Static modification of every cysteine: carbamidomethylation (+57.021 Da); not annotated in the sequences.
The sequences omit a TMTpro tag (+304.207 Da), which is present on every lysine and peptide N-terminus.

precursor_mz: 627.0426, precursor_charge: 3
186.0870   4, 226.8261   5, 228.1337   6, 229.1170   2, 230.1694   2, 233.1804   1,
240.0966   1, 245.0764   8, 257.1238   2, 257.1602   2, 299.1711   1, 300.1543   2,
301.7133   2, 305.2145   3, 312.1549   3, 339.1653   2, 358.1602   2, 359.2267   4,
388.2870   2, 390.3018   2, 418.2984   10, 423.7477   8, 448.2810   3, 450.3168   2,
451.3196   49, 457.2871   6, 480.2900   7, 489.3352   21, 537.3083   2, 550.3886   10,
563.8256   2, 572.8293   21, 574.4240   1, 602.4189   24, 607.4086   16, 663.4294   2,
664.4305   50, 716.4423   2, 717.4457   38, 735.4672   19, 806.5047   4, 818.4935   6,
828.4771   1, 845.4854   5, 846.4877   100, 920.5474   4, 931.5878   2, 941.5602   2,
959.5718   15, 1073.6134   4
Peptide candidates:
- LALDEINAAGGVK	confident, 99%
PTMs: only the fixed ones | Precursor mass error: -0.6 ppm | Cleavages seen: 12 of 12 | Source protein: Branched-chain amino acid ABC transporter, amino acid-binding protein (Bd3385, Q6MHZ9) | Organism: Bdellovibrio bacteriovorus | Neutral mass: 1878.106 Da | Order not shown by the fragments: none
What each peak is:
186.0870   4 internal-NA, 226.8261   5 unknown, 228.1337   6 internal-IN, 229.1170   2 internal-LD, 230.1694   2 unknown, 233.1804   1 unknown,
240.0966   1 unknown, 245.0764   8 internal-DE, 257.1238   2 internal-NAA, 257.1602   2 unknown, 299.1711   1 internal-INA, 300.1543   2 internal-ALD,
301.7133   2 unknown, 305.2145   3 intact tag, 312.1549   3 unknown, 339.1653   2 unknown, 358.1602   2 internal-LDE, 359.2267   4 unknown,
388.2870   2 unknown, 390.3018   2 a1+, 418.2984   10 b1+, 423.7477   8 unknown, 448.2810   3 unknown, 450.3168   2 unknown,
451.3196   49 y1+, 457.2871   6 unknown, 480.2900   7 unknown, 489.3352   21 b2+, 537.3083   2 unknown, 550.3886   10 y2+,
563.8256   2 unknown, 572.8293   21 y9-H2O++, 574.4240   1 a3+, 602.4189   24 b3+, 607.4086   16 y3+, 663.4294   2 unknown,
664.4305   50 y4+, 716.4423   2 unknown, 717.4457   38 b4+, 735.4672   19 y5+, 806.5047   4 y6+, 818.4935   6 a5+,
828.4771   1 b5-H2O+, 845.4854   5 unknown, 846.4877   100 b5+, 920.5474   4 y7+, 931.5878   2 unknown, 941.5602   2 b6-H2O+,
959.5718   15 b6+, 1073.6134   4 b7+

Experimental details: This sample is of Bdellovibrio bacteriovorus HD100 origin. Recorded for this sample: strain: HD100 and K-12 MG1655; material: cell pellet; genotype: wild type; medium: Ca/HEPES buffer. Digestion was done with trypsin. What were the spectra measured on? Orbitrap Fusion Lumos.